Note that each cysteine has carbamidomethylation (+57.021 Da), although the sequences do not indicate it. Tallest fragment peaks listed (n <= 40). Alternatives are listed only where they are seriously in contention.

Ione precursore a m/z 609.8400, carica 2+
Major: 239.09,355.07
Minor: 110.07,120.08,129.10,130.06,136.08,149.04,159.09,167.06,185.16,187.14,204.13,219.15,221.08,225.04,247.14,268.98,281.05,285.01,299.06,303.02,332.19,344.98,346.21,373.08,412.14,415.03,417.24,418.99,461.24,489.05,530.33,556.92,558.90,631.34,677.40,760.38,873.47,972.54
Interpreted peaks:
* 204.13 = y2 +GK
* 332.19 = y4 +GA
* 461.24 = y5 +E
* 631.34 = y7 +GL
* 760.38 = y8 +E
* 873.47 = y9 +I
* 972.54 = y10 +V
* 247.14 = b2 +FV
* 346.21 = b3 +V
* 129.10 = y1-H2O
* 219.15 = a2
* 120.08 = imm. F
Potential peptides:
  FVVIEGLEGAGK | 99%
Calculated mass: 1217.6656 Da
Mass error: -0.1 ppm
Intensity explained: 21%
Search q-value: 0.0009
Observed mass: 1217.665 Da

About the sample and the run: The protease here was trypsin. Mass spectrometer: Q Exactive. Fragmentation method: HCD.